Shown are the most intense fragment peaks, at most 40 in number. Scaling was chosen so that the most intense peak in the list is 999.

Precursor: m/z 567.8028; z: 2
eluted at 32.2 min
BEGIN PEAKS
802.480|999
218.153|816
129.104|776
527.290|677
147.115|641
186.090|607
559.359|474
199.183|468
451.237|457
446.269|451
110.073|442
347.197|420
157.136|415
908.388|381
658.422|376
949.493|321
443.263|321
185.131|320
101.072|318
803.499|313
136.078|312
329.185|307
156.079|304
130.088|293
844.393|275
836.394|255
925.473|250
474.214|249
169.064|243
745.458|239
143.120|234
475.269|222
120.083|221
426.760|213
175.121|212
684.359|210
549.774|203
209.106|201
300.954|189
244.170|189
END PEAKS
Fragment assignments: y1 +K 147.115 | y2 +A 218.153 | y3 +E 347.197 | y4 +V 446.269 | y6 +VI 658.422 | y7 +S 745.458 | y8 +G 802.480 | b2 +AN 186.090 | y1-H2O 129.104 | y1-NH3 130.088 | y3-H2O 329.185 | b2-NH3 169.064
Leading candidate: ANM[Oxidation]GSVIVEAK
ID confidence: confident
Chemical formula: C47H83N13O17S
Theoretical neutral mass: 1133.5751 Da
Precursor error: +14.1 ppm
Share of listed intensity explained: 42%
Backbone bonds with an ion: 8 of 10
Observed mass: 1133.591 Da
Order not fixed by the main ion series: A1-N2, V6-I7

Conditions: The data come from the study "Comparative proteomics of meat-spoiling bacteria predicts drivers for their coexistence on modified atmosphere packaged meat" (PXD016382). Sample details: material: bacterial cells; medium: meat simulation medium; time: exponential growth phase. Proteolytic enzyme: trypsin. Instrument: Q Exactive HF-X (fragmentation by HCD).